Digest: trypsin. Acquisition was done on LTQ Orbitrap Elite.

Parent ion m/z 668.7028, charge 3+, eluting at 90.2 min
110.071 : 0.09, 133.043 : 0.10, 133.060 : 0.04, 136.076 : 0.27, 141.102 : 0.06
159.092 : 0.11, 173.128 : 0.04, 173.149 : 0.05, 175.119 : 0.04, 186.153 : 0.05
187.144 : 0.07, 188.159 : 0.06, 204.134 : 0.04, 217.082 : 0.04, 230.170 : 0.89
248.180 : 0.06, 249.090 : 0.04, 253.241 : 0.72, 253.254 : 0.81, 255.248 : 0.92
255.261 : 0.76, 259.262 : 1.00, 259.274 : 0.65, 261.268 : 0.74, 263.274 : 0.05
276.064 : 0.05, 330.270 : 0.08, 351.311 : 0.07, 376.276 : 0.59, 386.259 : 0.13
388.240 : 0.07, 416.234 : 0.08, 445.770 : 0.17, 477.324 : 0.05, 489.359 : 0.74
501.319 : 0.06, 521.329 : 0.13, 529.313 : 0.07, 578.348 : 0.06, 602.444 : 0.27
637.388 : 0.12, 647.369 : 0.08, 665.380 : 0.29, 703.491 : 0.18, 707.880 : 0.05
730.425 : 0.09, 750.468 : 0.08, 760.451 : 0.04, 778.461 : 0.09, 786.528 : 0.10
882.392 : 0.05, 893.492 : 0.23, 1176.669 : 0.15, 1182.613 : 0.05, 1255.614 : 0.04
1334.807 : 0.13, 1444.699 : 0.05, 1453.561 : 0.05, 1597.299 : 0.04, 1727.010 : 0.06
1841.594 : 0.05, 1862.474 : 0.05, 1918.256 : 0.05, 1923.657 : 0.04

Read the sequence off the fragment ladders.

A neutral mass of 2003.087 Da follows from the precursor at m/z 668.7028 with charge 3+.

With water plus a proton (19.018) as the starting point, the y ladder from the C-terminus reads:
y1 376.276: +357.258 = K(+229.16)
y2 489.359: +113.083 = L/I
y3 602.444: +113.085 = L/I
y4 703.491: +101.047 = T
Mass difference, last y ion to MH+: 1300.60 = an unassigned stretch

b series from the N-terminal end, starting value H+ (1.007):
b2 521.329: +520.322 = possibly K(+229.16) + Y
b3 578.348: +57.019 = G
b4 665.380: +87.032 = S
b5 778.461: +113.081 = L/I
b6 893.492: +115.031 = D

Joining the ladders at b 893.492 and y 703.491: 408.12 = an unassigned stretch

The steps fix [520.322]GSLD[408.12]TLLK[TMT6plex], where a mass stands for residues that they leave open. Any L could be I.

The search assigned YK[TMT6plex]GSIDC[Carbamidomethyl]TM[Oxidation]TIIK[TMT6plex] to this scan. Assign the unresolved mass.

- YK[TMT6plex]: calculated 520.321, observed 520.322
- C[Carbamidomethyl]TM[Oxidation]: calculated 408.114, observed 408.12
Peptide mass: 2003.084 Da (calculated).

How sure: high, 99%
Ion assignments: 230.170 is intact tag, 489.359 is y2+, 376.276 is y1+, 665.380 is b4+, 136.076 is imm. Y, 602.444 is y3+, 893.492 is b6+, 703.491 is y4+, 521.329 is b2+, 637.388 is a4+, 133.043 is imm. C(cam), 786.528 is y5-CH4SO+, 778.461 is b5+, 750.468 is a5+, 647.369 is b4-H2O+, 578.348 is b3+, 760.451 is b5-H2O+